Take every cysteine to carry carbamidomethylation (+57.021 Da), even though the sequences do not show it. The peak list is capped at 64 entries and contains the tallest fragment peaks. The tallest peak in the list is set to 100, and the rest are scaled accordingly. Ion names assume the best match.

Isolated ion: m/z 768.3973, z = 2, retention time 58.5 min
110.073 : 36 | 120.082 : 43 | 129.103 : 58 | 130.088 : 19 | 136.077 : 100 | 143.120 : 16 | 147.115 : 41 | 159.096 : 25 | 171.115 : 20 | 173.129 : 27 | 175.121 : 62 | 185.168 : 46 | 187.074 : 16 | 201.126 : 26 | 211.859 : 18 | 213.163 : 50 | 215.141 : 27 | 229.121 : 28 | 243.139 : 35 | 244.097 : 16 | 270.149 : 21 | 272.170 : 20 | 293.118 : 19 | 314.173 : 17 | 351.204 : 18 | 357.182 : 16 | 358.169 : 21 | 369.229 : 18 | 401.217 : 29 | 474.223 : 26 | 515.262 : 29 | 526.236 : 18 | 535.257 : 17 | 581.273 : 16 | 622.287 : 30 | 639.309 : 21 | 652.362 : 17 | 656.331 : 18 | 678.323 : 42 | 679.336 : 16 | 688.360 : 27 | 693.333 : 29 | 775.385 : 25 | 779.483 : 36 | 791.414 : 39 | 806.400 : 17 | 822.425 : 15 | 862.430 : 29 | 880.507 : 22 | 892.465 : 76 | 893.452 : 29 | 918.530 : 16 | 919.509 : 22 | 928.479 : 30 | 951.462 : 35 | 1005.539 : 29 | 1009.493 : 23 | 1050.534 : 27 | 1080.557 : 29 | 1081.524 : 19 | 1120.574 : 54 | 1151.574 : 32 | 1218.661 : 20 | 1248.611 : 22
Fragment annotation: 136.08 [imm(Y)], 175.12 [y1], 270.15 [b3-H2O], 357.18 [internal LQD], 401.22 [y3], 515.26 [y4], 678.32 [y5], 791.41 [y6], 892.47 [y7], 1005.54 [y8], 1120.57 [y9], 1248.61 [y10]
Best match: SSLQDLTLYNPER
Confidence: 0.98
Alternative assignments: none
Formula: C66H106N18O24
Theoretical neutral mass: 1534.7627 Da
Error: +11.3 ppm
Intensity explained: 28%
Backbone bonds with an ion: 9 of 12
Protein's organism: Homo sapiens
Neutral mass: 1534.780 Da

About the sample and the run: The material is from Homo sapiens. The sample: strain: HK-2; material: cells. Proteolysis was carried out with trypsin. Run on Q Exactive, fragmented with HCD.